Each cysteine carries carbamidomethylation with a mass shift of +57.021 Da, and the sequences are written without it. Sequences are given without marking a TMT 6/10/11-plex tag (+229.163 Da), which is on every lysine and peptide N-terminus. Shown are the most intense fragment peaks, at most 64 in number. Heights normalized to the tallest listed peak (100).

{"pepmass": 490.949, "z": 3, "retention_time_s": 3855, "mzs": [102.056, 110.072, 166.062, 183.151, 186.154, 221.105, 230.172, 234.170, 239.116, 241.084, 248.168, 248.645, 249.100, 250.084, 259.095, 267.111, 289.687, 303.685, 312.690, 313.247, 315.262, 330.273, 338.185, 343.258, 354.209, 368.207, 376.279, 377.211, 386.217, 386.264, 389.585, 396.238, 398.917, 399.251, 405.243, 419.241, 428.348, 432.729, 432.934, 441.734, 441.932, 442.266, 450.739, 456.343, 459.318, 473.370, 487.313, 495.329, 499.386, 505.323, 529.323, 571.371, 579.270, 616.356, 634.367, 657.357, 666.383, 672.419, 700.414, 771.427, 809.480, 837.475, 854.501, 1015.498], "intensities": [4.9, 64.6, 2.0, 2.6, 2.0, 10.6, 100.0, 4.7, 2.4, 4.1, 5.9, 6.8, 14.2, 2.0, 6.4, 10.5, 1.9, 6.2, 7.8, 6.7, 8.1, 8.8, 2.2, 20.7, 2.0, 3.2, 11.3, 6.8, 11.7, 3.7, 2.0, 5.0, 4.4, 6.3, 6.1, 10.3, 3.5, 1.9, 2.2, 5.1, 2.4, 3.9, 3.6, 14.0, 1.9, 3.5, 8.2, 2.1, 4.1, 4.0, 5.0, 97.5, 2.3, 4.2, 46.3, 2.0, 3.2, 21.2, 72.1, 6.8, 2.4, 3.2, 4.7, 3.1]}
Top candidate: LIDEHKEE - 0.98
Modified residues: only the fixed ones; Chemical formula: C59[13C]8H109N13[15N]2O21; Explained intensity: 78%; Bonds covered: 5 of 7; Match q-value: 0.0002; Species: Desulfitobacterium hafniense; Measured neutral mass: 1469.825 Da; Order not shown by the fragments: K6-E8
Matched peaks: y3 at 634.367; y4 at 771.427; y4²⁺ at 386.217; y5²⁺ at 450.739; y6 at 1015.498; b1 at 343.258; b2 at 456.343; b3 at 571.371; b4 at 700.414; b5 at 837.475; b5²⁺ at 419.241; y2-H2O at 259.095; y3-H2O at 616.356; y4-H2O²⁺ at 377.211; y5-H2O²⁺ at 441.734; a1 at 315.262; a2 at 428.348; a4 at 672.419; a5 at 809.480; int. EH-CO at 239.116; int. EH-H2O at 249.100; int. EH at 267.111; int. KE-CO at 459.318; int. KE at 487.313; int. HK at 495.329; immonium E at 102.056; immonium H at 110.072; tag ion at 230.172

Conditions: Biological source: Desulfitobacterium hafniense DCB-2. The proteins were cleaved with trypsin. Spectra were recorded on Orbitrap Fusion Lumos using HCD fragmentation.